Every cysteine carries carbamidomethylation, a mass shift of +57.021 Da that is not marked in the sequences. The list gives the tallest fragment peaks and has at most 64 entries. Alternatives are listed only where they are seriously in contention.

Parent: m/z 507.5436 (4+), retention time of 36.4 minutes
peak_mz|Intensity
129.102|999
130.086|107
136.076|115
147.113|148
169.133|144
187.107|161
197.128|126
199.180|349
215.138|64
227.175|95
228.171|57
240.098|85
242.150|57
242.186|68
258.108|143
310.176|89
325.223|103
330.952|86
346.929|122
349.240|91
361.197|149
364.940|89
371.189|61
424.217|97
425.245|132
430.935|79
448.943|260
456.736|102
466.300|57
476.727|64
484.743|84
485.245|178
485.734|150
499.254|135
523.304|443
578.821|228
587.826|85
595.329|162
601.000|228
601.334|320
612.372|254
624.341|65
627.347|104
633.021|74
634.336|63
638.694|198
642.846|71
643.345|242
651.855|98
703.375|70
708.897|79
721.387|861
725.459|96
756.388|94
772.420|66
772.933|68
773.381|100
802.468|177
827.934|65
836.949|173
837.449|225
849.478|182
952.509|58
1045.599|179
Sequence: LLKEQIQEPVKPTVNYK
Assignment confidence: 99%
Other possibilities: n/a
Monoisotopic mass: 2026.1463 Da
Error: -0.5 ppm
Share of listed intensity explained: 76%
Bonds covered: 14 of 16
Protein's organism: Homo sapiens
Measured neutral mass: 2026.145 Da
Peak identities:
mz,ion
147.113,y1+
310.176,y2+
424.217,y3+
624.341,y5+
721.387,y6+
361.197,y6++
849.478,y7+
425.245,y7++
1045.599,y9+
523.304,y9++
587.826,y10++
651.855,y11++
772.420,y13++
836.949,y14++
601.000,y15+++
638.694,y16+++
227.175,b2+
612.372,b5+
725.459,b6+
802.468,b14++
129.102,y1-H2O+
130.086,y1-NH3+
703.375,y6-H2O+
578.821,y10-H2O++
642.846,y11-H2O++
643.345,y11-NH3++
169.133,b3-H2O++
466.300,b4-H2O+
199.180,a2+
197.128,PV internal
228.171,VK internal
240.098,EQ-H2O internal
242.150,QI internal
242.186,LK internal
258.108,EQ internal
325.223,PVK internal
371.189,EQI internal
499.254,EQIQ internal
136.076,immonium Y
601.334,y15+++ iso1
837.449,y14++ iso1

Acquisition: Species of origin: Homo sapiens. The digest was prepared with trypsin. The technique used to fragment the peptides was HCD.